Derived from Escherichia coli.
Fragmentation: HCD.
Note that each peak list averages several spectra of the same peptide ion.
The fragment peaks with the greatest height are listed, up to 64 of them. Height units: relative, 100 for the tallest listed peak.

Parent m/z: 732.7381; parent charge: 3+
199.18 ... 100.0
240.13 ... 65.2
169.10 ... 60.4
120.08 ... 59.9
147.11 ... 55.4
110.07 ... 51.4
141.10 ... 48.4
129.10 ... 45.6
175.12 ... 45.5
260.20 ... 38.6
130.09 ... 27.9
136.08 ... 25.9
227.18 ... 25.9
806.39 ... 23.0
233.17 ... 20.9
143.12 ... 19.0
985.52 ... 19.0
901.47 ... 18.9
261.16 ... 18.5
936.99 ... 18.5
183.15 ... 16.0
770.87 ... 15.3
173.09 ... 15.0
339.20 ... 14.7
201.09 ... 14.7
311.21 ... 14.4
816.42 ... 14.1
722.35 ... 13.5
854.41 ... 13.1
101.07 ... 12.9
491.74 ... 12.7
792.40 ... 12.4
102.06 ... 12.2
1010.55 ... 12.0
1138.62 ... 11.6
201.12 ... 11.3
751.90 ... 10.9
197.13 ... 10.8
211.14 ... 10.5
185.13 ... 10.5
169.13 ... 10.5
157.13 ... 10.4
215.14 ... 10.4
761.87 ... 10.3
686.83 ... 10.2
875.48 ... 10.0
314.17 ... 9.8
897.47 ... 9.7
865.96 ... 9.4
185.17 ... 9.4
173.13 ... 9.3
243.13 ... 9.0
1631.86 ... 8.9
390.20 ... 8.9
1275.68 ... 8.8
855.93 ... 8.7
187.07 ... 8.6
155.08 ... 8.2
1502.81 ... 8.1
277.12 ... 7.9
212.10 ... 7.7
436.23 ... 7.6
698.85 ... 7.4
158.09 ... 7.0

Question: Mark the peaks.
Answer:
101.07,Q immonium
102.06,E immonium
110.07,H immonium
129.10,y1-H2O
130.09,y1-NH3
147.11,y1
199.18,a2
227.18,b2
240.13,internal PAA
260.20,y2
339.20,internal PAAV
436.23,internal GLHQ
751.90,y15^2+
816.42,y16^2+
865.96,y17^2+
897.47,y9
901.47,y18^2+
936.99,y19^2+
985.52,y20^2+
1010.55,y10
1138.62,y11
1275.68,y12
1502.81,y15
1631.86,y16

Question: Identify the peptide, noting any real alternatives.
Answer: LIPAAVEGGLHQIETASGAVLK, carrying a sodium ion in place of a proton (+21.982 Da) at an undetermined site (very high)

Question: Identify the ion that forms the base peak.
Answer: You are looking at a2 at m/z 199.18, which corresponds to the first 2 residues (LI), charge 1+, minus CO.